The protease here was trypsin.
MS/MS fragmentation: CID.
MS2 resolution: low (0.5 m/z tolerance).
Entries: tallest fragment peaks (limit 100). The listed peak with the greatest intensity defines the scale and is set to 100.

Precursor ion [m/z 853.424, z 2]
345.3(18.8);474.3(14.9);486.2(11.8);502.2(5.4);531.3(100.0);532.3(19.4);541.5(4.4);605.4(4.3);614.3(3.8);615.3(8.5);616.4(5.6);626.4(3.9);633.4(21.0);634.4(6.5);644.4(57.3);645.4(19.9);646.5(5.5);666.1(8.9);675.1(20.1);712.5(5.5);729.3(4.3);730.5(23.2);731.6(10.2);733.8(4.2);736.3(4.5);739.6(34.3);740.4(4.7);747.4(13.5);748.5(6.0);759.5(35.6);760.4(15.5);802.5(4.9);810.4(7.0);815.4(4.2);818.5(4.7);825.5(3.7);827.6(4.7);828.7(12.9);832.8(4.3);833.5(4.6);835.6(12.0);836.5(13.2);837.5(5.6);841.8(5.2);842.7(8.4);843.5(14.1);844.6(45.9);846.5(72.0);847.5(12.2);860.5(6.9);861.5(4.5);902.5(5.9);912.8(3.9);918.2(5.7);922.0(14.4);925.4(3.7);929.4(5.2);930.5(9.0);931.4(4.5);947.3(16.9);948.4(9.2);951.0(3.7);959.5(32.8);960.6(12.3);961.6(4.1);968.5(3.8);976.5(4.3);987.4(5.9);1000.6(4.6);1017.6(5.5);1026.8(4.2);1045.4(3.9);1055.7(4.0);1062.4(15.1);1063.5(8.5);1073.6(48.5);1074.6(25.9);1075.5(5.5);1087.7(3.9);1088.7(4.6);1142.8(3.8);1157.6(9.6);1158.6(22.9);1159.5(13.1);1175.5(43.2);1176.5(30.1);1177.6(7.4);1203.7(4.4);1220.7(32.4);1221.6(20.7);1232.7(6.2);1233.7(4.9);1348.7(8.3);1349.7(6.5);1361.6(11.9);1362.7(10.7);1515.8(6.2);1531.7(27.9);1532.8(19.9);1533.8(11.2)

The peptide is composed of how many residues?
It contains 15 residues.

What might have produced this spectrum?
DIEQFNLSDIGEGIR
Reliability: confident

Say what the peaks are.
345.3: y3
474.3: y4
486.2: b4
531.3: y5
532.3: y5 13C
605.4: a5
615.3: b5-H2O
626.4: y6-H2O
633.4: b5
634.4: b5 13C
644.4: y6
645.4: y6 13C
675.1: y12^2+
729.3: b6-H2O
730.5: y13-H2O^2+ or b6-NH3
739.6: y13^2+
747.4: b6
748.5: b6 13C
759.5: y7
760.4: y7 13C
843.5: b7-NH3
844.6: precursor-H2O^2+
846.5: y8
847.5: y8 13C
860.5: b7
861.5: b7 13C
929.4: b8-H2O
930.5: b8-NH3
931.4: b8-NH3 13C
947.3: b8
948.4: b8 13C
959.5: y9
960.6: y9 13C
1045.4: b9-NH3
1062.4: b9
1063.5: b9 13C
1073.6: y10
1074.6: y10 13C
1157.6: b10-H2O
1158.6: b10-NH3
1159.5: b10-NH3 13C
1175.5: b10
1176.5: b10 13C
1203.7: y11-NH3
1220.7: y11
1221.6: y11 13C
1232.7: b11
1233.7: b11 13C
1348.7: y12
1349.7: y12 13C
1361.6: b12
1362.7: b12 13C
1531.7: b14
1532.8: b14 13C